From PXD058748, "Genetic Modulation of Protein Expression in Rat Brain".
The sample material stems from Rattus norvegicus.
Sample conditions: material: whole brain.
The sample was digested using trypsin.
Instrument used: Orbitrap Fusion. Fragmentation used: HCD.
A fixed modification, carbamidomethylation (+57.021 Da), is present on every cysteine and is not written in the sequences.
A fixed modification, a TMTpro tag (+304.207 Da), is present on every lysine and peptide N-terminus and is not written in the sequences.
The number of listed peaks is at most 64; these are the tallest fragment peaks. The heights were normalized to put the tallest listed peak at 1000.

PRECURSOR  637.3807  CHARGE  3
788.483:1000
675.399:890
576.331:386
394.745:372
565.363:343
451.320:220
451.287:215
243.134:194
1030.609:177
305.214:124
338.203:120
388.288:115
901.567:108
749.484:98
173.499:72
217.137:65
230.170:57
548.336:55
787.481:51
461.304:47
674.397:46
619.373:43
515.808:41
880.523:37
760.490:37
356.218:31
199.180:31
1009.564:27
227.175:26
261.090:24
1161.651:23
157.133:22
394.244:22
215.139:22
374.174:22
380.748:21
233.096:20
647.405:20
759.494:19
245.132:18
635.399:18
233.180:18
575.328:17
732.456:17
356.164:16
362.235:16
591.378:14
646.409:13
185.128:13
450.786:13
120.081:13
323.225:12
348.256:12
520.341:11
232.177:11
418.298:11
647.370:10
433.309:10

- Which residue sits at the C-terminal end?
  The residue is lysine (K).

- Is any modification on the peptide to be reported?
  None.

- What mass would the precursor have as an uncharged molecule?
  It comes to 1909.120 Da, via (m/z − 1.00728) × 3.

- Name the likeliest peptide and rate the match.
  GVDVIIEMLANK
Estimated confidence: secure, 99%

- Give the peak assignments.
  157.13: internal LA-28, 185.13: internal LA, 199.18: internal II-28, 215.14: internal IE-28, 217.14: internal ML-28, 227.18: internal II, 233.10: internal EM-28, 243.13: internal IE, 245.13: internal ML, 261.09: internal EM, 305.21: whole tag, 356.16: internal IEM-18, 356.22: internal IIE, 362.24: b1, 374.17: internal IEM, 433.31: a2, 451.32: y1, 461.30: b2, 548.34: a3, 565.36: y2, 576.33: b3, 619.37: y3-17, 647.41: a4, 675.40: b4, 732.46: y4-17, 749.48: y4, 760.49: a5, 788.48: b5, 880.52: y5, 901.57: b6, 1009.56: y6, 1030.61: b7, 1161.65: b8

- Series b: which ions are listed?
  b1, b2, b3, b4, b5, b6, b7 and b8.

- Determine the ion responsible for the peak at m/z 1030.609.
  The peak at m/z 1030.609 belongs to b7, i.e. the first 7 residues (GVDVIIE), charge 1+.

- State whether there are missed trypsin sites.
  The peptide contains none.

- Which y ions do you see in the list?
  y1, y2, y4, y5 and y6.